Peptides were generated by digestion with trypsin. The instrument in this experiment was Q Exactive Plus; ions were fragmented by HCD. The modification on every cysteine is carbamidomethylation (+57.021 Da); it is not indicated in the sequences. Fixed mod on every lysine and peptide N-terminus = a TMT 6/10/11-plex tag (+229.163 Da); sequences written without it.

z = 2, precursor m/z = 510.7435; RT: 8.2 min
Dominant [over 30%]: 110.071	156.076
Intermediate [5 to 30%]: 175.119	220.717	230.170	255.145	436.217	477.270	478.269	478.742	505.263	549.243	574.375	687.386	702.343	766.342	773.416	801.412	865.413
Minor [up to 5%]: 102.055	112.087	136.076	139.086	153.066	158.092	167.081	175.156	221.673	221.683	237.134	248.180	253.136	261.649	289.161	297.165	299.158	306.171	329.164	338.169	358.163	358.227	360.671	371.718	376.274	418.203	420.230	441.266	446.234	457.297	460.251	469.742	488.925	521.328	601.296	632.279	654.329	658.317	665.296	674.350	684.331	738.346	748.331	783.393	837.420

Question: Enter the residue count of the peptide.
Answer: Number of residues: 7.

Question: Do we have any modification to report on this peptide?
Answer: Yes. The peptide carries the following: oxidation on M3.

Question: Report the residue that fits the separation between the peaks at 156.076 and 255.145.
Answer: The observed gap, 99.069, agrees with the residue mass of valine (V), 99.068.

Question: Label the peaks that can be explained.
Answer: y1 +H (156.076), y2 +V (255.145), b2 +GA (358.227), b3 +M[Oxidation] (505.263), b4 +C (665.296), b5 +T (766.342), b6 +V (865.413), y2-H2O (237.134), b3-CH4SO (441.266), b4-CH4SO (601.296), b5-CH4SO (702.343), b5-H2O (748.331), b6-CH4SO (801.412), a3 (477.270), a5 (738.346), a6 (837.420), precursor-CH4SO(2+) (478.742), immonium H (110.071), whole tag (230.170)

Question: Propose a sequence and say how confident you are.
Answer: {"GAM[Oxidation]CTVH": "98%"}

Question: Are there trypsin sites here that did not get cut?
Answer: No site was missed.

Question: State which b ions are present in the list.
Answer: b2, b3, b4, b5 and b6.

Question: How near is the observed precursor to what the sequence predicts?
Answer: Calc. m/z 510.7438, error -0.7 ppm.

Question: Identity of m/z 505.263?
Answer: The signal at m/z 505.263 is annotated b3: the first 3 residues (GAM), charge 1+.